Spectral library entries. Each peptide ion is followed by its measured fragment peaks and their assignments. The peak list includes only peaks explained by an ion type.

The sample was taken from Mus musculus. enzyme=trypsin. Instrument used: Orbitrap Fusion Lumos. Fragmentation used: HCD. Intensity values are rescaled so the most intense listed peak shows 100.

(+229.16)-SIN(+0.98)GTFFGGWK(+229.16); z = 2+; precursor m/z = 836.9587
<peaks>
120.081, 16 "immonium F"
159.092, 6 "immonium W"
230.170, 100 "whole tag"
286.140, 25 "internal IN(+0.98)G"
289.207, 10 "a1"
317.202, 43 "b1"
376.276, 68 "y1"
402.292, 17 "a2"
430.286, 19 "b2"
545.313, 79 "b3"
562.355, 13 "y2"
602.335, 6 "b4"
619.375, 17 "y3"
676.398, 30 "y4"
703.383, 9 "b5"
822.456, 8 "a6"
823.466, 19 "y5"
850.451, 10 "b6"
970.535, 9 "y6"
997.521, 6 "b7"
1054.544, 6 "b8"
1071.587, 6 "y7"
1111.563, 9 "b9"
1128.603, 73 "y8"
1243.631, 28 "y9"
1297.637, 5 "b10"
</peaks>
Certainty: secure

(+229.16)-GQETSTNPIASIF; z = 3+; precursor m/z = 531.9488
<peaks>
120.081, 100 "immonium F"
166.086, 64 "y1"
183.149, 42 "internal PI-CO"
211.144, 15 "internal PI"
216.098, 7 "internal TN"
230.170, 9 "whole tag"
282.181, 10 "internal PIA"
287.192, 6 "b1"
325.187, 5 "internal NPI"
369.213, 6 "internal PIAS"
387.256, 5 "a2"
415.250, 22 "b2"
516.298, 11 "a3"
544.293, 41 "b3"
627.330, 7 "b4-H2O"
645.341, 29 "b4"
704.378, 6 "a5"
714.362, 12 "b5-H2O"
732.373, 19 "b5"
805.422, 4 "a6"
806.427, 4 "a6 isotope"
815.411, 17 "b6-H2O"
833.422, 16 "b6"
919.469, 6 "a7"
920.471, 7 "a7 isotope"
929.453, 10 "b7-H2O"
947.463, 74 "b7"
948.466, 80 "b7 isotope"
</peaks>
Certainty: secure

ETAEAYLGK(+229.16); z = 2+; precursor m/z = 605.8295
<peaks>
136.076, 10 "immonium Y"
145.097, 2 "internal TA-CO"
155.081, 2 "internal TA-H2O"
173.092, 9 "internal TA"
183.076, 2 "internal AE-H2O"
201.087, 25 "internal AE"
203.103, 4 "a2"
207.113, 4 "internal AY-CO"
213.087, 16 "b2-H2O"
230.170, 18 "whole tag"
231.097, 5 "b2"
235.108, 3 "internal AY"
272.124, 15 "internal AEA"
284.124, 14 "b3-H2O"
302.135, 10 "b3"
364.151, 2 "internal EAY"
373.172, 5 "internal TAEA"
376.276, 20 "y1"
413.167, 12 "b4-H2O"
431.177, 3 "b4"
433.297, 100 "y2"
484.204, 5 "b5-H2O"
502.215, 2 "b5"
546.382, 73 "y3"
709.445, 59 "y4"
780.482, 37 "y5"
891.513, 4 "y6-H2O"
909.524, 11 "y6"
980.561, 6 "y7"
</peaks>
Certainty: secure

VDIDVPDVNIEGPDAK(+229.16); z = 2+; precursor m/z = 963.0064
<peaks>
185.092, 5 "internal PD-CO"
187.108, 23 "a2"
200.139, 4 "internal NI-CO"
201.123, 11 "internal DI-CO"
213.087, 30 "internal PD"
214.119, 3 "internal VN"
215.103, 38 "b2"
228.134, 2 "internal NI"
229.118, 21 "internal DI"
230.170, 19 "whole tag"
312.155, 22 "internal DVP"
328.187, 9 "b3"
329.146, 3 "internal DVN"
344.145, 31 "internal DID"
376.276, 24 "y1"
411.224, 3 "internal VPDV"
415.219, 4 "a4"
425.203, 3 "b4-H2O"
426.199, 30 "internal PDVN"
427.182, 4 "internal DVPD"
443.214, 30 "b4"
447.313, 77 "y2"
539.283, 11 "internal PDVNI"
545.313, 2 "y3-NH3"
562.340, 4 "y3"
659.393, 40 "y4"
668.325, 3 "internal PDVNIE"
698.404, 2 "y5-H2O"
716.414, 100 "y5"
827.446, 23 "y6-H2O"
845.456, 60 "y6"
958.540, 21 "y7"
1055.556, 6 "y8-NH3"
1072.583, 30 "y8"
1171.651, 13 "y9"
1286.679, 6 "y10"
1365.720, 6 "y11-H2O"
1366.705, 4 "y11-NH3"
1383.730, 54 "y11"
</peaks>
Certainty: secure